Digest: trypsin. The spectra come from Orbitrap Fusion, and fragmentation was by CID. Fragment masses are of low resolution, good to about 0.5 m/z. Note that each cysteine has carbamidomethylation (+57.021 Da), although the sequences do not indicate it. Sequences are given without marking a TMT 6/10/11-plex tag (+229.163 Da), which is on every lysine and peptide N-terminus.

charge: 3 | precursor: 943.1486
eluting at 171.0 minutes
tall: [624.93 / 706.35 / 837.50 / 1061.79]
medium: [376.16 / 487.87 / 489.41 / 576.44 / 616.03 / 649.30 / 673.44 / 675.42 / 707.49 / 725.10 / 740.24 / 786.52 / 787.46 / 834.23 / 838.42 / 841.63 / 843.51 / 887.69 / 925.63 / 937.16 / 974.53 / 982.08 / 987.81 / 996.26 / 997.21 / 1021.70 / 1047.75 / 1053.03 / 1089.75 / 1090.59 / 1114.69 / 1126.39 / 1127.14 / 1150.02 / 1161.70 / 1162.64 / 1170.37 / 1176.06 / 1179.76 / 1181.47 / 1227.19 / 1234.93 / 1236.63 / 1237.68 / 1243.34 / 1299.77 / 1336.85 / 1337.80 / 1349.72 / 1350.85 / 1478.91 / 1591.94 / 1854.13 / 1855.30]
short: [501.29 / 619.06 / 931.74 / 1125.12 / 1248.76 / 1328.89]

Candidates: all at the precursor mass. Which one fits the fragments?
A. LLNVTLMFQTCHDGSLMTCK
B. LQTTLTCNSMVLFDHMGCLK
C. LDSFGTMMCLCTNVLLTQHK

Selected: B, LQTTLTCNSMVLFDHMGCLK.

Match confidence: 99%
Annotation:
376.16  y1
487.87  y6^2
489.41  y2
619.06  y8^2
624.93  b9^2
649.30  y3
673.44  b4
675.42  y9^2 or y15-18^3
706.35  y4
707.49  y4+i
725.10  y10^2
740.24  b11^2
786.52  b5
787.46  b5+i
834.23  y12^2
837.50  y5
838.42  y5+i
887.69  b6
937.16  parent-18^3
974.53  y6
996.26  b15^2
1021.70  y15^2
1061.79  b16^2
1089.75  y7 or b17^2
1170.37  b18^2 or y18-18^2
1236.63  y8
1237.68  y8+i
1243.34  y19^2
1248.76  b9
1349.72  y9
1350.85  y9+i
1478.91  b11
1591.94  b12